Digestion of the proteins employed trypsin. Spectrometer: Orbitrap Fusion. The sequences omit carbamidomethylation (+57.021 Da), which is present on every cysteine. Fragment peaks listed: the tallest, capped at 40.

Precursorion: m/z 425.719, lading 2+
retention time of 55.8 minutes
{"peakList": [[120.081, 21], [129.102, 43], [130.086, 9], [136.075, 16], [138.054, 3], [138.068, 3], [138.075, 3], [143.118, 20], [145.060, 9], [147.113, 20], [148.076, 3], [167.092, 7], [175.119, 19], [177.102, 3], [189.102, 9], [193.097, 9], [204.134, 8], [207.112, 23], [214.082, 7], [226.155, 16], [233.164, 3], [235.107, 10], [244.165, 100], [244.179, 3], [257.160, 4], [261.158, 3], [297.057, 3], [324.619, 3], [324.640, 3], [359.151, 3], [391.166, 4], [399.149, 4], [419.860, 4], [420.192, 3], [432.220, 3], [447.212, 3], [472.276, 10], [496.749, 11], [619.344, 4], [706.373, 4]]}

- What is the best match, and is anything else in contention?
  1. GSSFLDPK | 99%

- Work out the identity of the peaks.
  120.081 immonium F, 129.102 y1-H2O, 130.086 y1-NH3, 145.060 b2, 147.113 y1, 207.112 internal-SF-CO, 214.082 b3-H2O, 226.155 y2-H2O, 233.164 internal-FL-CO, 235.107 internal-SF, 244.165 y2, 261.158 internal-FL, 472.276 y4, 619.344 y5, 706.373 y6

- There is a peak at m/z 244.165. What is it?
  You are looking at y2 at m/z 244.165, which corresponds to the last 2 residues (PK), charge 1+.

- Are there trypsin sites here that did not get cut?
  Zero.